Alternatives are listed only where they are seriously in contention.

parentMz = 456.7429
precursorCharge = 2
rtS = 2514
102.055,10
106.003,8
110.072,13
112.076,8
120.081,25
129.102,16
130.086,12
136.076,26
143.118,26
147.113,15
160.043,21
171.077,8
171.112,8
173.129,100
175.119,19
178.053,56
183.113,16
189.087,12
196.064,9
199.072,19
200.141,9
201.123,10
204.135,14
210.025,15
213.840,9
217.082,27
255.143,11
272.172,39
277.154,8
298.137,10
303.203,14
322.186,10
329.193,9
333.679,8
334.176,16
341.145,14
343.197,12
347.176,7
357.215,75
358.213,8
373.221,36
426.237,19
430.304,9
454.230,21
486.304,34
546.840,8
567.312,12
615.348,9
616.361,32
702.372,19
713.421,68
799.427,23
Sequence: (pyro)-QVSEITPR, probability 99%
Chemical formula: C39H65N11O14
Share of listed intensity explained: 19%
Precursor neutral mass: 911.471 Da
Stretches of unproven order: Q1-V2
Fragment annotation:
102.055  E immonium
175.119  y(1)
183.113  a(2)
255.143  y(2)-NH3
272.172  y(2)
298.137  b(3)
373.221  y(3)
486.304  y(4)
615.348  y(5)
702.372  y(6)

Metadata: Proteins were cut into peptides with trypsin. The fragmentation method was HCD, and the measurements were made on Q Exactive.